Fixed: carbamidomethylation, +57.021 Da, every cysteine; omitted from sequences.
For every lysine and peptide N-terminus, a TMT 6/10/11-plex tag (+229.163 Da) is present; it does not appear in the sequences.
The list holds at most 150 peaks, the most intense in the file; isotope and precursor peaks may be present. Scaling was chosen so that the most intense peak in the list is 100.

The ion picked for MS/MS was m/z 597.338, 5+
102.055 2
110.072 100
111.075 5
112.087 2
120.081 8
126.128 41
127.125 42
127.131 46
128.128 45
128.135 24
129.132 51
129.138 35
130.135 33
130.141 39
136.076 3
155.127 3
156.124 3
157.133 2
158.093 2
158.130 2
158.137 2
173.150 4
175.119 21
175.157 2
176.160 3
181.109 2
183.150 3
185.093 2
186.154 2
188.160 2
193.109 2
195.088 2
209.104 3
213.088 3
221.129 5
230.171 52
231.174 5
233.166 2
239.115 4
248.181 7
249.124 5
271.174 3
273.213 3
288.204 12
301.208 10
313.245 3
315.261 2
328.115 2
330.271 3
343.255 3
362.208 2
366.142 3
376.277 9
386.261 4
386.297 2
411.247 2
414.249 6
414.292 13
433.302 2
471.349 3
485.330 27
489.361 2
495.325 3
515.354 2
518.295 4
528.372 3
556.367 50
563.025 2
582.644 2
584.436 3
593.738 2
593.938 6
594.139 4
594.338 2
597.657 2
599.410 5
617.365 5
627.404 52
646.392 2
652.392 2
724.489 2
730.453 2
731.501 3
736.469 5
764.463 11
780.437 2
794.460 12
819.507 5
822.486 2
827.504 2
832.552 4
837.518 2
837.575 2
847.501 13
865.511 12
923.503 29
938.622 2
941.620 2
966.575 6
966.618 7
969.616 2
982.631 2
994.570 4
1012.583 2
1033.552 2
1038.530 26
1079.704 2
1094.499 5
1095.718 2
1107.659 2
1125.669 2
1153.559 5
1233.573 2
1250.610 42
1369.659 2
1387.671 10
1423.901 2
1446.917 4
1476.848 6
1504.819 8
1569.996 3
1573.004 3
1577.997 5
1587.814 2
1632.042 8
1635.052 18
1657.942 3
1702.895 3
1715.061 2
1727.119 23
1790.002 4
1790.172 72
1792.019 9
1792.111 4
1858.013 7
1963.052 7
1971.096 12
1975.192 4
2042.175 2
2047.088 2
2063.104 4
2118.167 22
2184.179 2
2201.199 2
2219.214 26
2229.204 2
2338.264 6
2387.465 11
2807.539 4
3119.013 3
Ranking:
  AIAAAHTFLLKHPDDEMMKR, probability 0.99
Elemental formula: C125[13C]12H223N32[15N]3O34S2
Matched intensity: 73%
Cleavages seen: 16 of 19
Source protein: Cartilage-associated protein (CRTAP, O75718)
Residues: 164-183
Species: Homo sapiens
Precursor neutral mass: 2981.654 Da
Assignments: 175.119 y1+, 794.460 y4+, 923.503 y5+, 1038.530 y6+, 1153.559 y7+, 1250.610 y8+, 1387.671 y9+, 1858.013 y11+, 1971.096 y12+, 2118.167 y13+, 2219.214 y14+, 301.208 b1+, 414.292 b2+, 485.330 b3+, 556.367 b4+, 627.404 b5+, 764.463 b6+, 865.511 b7+, 1012.583 b8+, 1125.669 b9+, 158.093 y1-NH3+, 515.354 y2-NH3+, 646.392 y3-NH3+, 1233.573 y8-NH3+, 1369.659 y9-H2O+, 2201.199 y14-H2O+, 2338.264 y15-H2O+, 847.501 b7-H2O+, 994.570 b8-H2O+, 1107.659 b9-H2O+, 1577.997 b11-H2O+, 1715.061 b12-H2O+, 2042.175 b15-H2O+, 273.213 a1+, 386.297 a2+, 528.372 a4+, 599.410 a5+, 736.469 a6+, 837.518 a7+, 593.738 precursor-H2O^5, 593.938 precursor-NH3^5, 181.109 int AH-CO, 185.093 int PD-CO, 209.104 int AH, 213.088 int PD, 221.129 int TF-CO, 239.115 int HT, 249.124 int TF, 328.115 int PDD, 362.208 int TFL, 471.349 int LK, 495.325 int KH, 584.436 int LLK, 731.501 int FLLK, 102.055 E immonium, 110.072 H immonium, 112.087 R-NH3 immonium, 120.081 F immonium, 230.171 cleaved tag, 126.128 tag reporter, 127.125 tag reporter, 127.131 tag reporter, 128.128 tag reporter, 128.135 tag reporter, 129.132 tag reporter, 129.138 tag reporter, 130.135 tag reporter, 130.141 tag reporter, 111.075 H immonium 13C, 231.174 cleaved tag 13C, 594.139 precursor-NH3^5 13C, 594.338 precursor-NH3^5 13C2

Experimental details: Sample source (organism): Homo sapiens. Sample conditions: strain: iPSC line with NKX2-1 GFP and SFTPC tdTomato reporters; material: iPSC-derived alveolar epithelial type 2 cells; genotype: doxycycline-inducible KRAS G12D in AAVS1; extract: whole proteome; tmt mix: doxycycline vs vehicle. Protease for the digest: trypsin. The mass spectrometer used for acquisition was Q Exactive HF-X. Multiply charged fragments may be listed at their singly charged m/z, since the data were charge-deconvoluted.